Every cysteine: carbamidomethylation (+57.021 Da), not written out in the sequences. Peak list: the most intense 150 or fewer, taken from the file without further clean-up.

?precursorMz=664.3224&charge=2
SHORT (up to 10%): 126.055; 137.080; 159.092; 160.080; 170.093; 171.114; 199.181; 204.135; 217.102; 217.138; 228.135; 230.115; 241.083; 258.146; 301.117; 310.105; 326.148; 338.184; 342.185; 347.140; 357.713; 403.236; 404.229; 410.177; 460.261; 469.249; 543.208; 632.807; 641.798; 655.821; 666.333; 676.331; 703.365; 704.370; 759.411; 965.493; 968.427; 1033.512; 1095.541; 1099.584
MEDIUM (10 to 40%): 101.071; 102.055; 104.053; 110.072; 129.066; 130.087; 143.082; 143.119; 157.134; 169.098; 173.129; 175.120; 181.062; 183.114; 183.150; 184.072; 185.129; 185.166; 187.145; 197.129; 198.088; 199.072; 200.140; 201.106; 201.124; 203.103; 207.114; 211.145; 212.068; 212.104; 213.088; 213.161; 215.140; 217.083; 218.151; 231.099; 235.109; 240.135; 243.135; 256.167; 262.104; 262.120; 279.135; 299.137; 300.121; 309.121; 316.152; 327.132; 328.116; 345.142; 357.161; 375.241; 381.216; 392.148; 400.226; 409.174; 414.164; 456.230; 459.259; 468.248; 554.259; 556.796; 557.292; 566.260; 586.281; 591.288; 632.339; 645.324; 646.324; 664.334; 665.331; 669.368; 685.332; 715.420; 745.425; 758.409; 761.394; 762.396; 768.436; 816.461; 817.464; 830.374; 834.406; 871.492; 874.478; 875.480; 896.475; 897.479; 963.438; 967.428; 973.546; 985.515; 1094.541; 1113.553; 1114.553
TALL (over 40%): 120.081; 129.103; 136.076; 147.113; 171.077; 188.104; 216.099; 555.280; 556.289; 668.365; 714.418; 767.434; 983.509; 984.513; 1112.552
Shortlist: {"NTESEVISSYAK": 0.99}
PTMs: none
Molecular formula: C56H90N14O23
Theoretical neutral mass: 1326.6303 Da
Cleavages seen: 10 of 11
Peak identities:
ion	m/z
immonium E	102.055
y1-H2O	129.103
y1-NH3	130.087
immonium Y	136.076
immonium Y iso1	137.080
y1	147.113
a2	188.104
b2-H2O	198.088
b2-NH3	199.072
y2-H2O	200.140
y2-NH3	201.124
b2	216.099
b2 iso1	217.102
y2	218.151
int(SEV)	316.152
b3-H2O	327.132
b3-NH3	328.116
b3	345.142
y3	381.216
int(SSYA)	409.174
int(SSYA) iso1	410.177
b4-H2O	414.164
y4	468.248
y4 iso1	469.249
b5-H2O	543.208
y5	555.280
y6	668.365
y6 iso1	669.368
y7	767.434
y7 iso1	768.436
y8	896.475
y8 iso1	897.479
y9-H2O	965.493
y9	983.509
y9 iso1	984.513
y9 iso2	985.515
y10-H2O	1094.541
y10-H2O iso1	1095.541
y10	1112.552
y10 iso1	1113.553
y10 iso2	1114.553

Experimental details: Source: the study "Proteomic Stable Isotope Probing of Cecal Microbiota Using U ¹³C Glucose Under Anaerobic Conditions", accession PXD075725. Enzyme used for proteolysis: trypsin. These are HCD spectra acquired on Orbitrap Fusion Lumos.